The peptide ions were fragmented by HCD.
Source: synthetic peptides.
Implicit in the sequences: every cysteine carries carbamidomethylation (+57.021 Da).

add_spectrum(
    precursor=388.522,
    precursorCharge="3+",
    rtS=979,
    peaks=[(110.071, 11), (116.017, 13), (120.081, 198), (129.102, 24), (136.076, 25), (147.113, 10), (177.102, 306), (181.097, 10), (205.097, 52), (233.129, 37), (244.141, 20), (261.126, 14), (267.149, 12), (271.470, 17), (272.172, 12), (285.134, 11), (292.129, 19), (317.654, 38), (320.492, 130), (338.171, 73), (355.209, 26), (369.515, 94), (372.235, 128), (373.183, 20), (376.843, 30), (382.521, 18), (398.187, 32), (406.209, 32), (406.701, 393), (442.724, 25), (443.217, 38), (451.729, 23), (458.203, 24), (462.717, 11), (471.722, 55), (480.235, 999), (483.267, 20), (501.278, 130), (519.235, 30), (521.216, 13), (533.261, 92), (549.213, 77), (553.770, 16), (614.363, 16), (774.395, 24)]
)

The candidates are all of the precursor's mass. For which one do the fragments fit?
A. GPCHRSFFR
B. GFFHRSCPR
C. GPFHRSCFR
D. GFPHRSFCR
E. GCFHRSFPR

Option: B; peptide: GFFHRSCPR. Counting the matched b and y ions gives 1 for A, 7 for B, 1 for C, 3 for D and 2 for E.

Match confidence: secure
Ion assignments: 110.07 is imm. H; 120.08 is imm. F; 177.10 is a2; 205.10 is b2; 244.14 is int(RS); 271.47 is y6^3; 272.17 is y2; 285.13 is int(FH); 320.49 is y7^3; 338.17 is y5^2; 369.52 is y8^3; 382.52 is prec-18^3; 398.19 is y6-17^2; 406.70 is y6^2; 471.72 is y7-17^2; 480.24 is y7^2; 519.24 is y4; 553.77 is y8^2